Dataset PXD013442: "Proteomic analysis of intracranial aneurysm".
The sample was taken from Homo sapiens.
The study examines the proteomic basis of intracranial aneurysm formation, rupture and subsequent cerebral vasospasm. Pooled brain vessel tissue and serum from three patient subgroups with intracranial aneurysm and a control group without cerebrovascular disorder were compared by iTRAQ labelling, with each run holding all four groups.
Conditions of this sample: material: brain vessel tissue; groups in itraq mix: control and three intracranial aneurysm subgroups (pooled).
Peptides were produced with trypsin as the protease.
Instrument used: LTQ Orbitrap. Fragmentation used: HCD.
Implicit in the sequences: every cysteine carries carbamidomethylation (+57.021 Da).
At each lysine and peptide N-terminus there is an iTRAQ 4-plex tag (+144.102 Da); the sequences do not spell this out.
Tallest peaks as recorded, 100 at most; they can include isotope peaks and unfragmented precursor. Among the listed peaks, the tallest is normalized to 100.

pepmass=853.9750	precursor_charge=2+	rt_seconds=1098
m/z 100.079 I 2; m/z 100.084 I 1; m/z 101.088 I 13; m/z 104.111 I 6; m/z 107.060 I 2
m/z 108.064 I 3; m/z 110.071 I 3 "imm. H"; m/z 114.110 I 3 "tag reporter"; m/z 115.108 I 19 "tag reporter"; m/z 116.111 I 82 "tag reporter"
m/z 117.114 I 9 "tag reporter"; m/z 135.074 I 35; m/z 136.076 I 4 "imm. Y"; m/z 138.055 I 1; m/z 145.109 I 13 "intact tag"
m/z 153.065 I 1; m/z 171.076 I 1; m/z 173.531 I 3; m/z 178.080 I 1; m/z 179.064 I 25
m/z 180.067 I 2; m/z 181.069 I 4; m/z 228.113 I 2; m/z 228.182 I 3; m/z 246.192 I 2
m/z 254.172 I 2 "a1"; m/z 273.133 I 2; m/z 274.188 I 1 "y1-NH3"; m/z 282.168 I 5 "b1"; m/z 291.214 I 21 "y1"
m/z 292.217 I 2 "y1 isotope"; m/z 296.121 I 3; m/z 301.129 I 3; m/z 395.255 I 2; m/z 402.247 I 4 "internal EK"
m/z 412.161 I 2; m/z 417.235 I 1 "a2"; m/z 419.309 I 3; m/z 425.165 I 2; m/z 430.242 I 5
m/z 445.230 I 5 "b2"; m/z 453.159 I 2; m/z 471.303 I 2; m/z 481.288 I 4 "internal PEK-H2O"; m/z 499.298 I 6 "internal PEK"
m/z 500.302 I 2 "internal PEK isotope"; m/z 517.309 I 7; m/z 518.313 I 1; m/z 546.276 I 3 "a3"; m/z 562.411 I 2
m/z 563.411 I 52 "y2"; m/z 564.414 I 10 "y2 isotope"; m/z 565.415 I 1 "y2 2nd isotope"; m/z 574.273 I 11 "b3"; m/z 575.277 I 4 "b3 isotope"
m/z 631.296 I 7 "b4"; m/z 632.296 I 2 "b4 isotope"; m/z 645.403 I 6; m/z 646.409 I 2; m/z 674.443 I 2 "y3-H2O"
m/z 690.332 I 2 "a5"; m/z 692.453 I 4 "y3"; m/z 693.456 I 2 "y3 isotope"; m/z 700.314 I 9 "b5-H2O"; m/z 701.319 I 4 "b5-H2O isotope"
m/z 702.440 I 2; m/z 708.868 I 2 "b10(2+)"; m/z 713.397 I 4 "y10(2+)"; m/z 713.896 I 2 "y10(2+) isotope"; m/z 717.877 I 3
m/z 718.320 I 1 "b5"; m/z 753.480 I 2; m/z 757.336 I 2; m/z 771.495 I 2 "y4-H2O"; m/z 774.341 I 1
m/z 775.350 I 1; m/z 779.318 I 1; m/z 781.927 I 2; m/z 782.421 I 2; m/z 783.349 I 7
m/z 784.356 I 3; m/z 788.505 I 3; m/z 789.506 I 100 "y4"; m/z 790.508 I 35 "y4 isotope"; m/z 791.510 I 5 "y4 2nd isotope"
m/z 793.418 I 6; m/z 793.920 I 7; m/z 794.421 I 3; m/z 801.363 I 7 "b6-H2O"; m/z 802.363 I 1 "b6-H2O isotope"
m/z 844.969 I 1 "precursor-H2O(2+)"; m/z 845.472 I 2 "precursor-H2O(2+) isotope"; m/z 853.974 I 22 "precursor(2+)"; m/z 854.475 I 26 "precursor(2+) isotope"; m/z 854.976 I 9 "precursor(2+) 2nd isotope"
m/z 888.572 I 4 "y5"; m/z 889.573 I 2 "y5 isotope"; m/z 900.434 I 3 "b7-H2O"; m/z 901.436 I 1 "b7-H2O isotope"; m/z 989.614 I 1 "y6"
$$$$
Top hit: HYEGSTVPEKK (prob. 0.99)
PTMs: only the fixed ones; Theoretical neutral mass: 1705.9365 Da; Protein match: Haptoglobin (HP, P00738); Taxon: Homo sapiens; Neutral mass: 1705.935 Da; Stretches of unproven order: none